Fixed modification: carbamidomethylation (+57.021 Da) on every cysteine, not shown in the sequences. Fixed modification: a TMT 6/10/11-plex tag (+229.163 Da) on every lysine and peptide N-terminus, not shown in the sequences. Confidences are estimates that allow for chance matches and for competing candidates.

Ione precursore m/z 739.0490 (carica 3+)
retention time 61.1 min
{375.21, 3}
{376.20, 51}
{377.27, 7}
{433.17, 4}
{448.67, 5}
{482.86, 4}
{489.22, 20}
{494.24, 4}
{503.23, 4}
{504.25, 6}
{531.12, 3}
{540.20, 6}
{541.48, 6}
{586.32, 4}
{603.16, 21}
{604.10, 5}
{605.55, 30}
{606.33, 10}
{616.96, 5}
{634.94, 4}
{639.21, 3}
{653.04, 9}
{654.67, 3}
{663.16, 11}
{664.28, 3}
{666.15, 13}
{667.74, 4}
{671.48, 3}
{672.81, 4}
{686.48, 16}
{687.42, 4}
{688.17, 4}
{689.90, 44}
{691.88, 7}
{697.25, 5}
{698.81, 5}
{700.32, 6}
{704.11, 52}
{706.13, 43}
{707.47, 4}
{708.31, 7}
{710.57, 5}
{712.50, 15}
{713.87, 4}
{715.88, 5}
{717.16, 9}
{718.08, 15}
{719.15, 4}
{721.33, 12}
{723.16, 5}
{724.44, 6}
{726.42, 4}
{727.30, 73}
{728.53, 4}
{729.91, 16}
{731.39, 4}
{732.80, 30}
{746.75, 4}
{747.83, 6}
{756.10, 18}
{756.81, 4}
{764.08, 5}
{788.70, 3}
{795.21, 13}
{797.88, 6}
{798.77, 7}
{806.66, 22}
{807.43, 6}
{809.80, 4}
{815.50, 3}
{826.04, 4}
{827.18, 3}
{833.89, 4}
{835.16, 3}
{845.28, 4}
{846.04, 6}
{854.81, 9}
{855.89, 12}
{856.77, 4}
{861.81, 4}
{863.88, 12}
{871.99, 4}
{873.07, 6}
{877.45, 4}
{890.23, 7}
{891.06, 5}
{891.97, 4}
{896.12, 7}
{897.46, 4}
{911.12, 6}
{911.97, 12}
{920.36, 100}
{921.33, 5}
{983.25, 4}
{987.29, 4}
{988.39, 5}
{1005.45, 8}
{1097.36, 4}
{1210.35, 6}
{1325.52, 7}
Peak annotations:
- 376.20: y1
- 377.27: y1 isotope
- 489.22: y2
- 603.16: y3
- 604.10: y3 isotope
- 605.55: b8^2+
- 663.16: b9^2+
- 666.15: b3
- 704.11: y4
- 732.80: prec-H2O^3+
- 756.10: b11^2+
- 795.21: b4
- 806.66: b12^2+
- 854.81: b13-H2O^2+
- 863.88: b13^2+
- 920.36: b14^2+
- 983.25: b6
- 1005.45: y7
- 1097.36: b7
- 1210.35: b8
- 1325.52: b9
Sequence: CYIETSNLDGETNLK, 99%
Elemental formula: C89[13C]8H157N21[15N]2O33S; Monoisotopic mass: 2214.1244 Da; Precursor error: +0.4 ppm; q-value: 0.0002; Protein: Phospholipid-transporting ATPase IA (Atp8a1, P70704); Position in protein: 181-195; Measured neutral mass: 2214.125 Da

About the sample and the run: Organism(s): Mus musculus. Enzyme: trypsin. The spectra were recorded with CID fragmentation. Fragment m/z values are accurate only to about 0.5.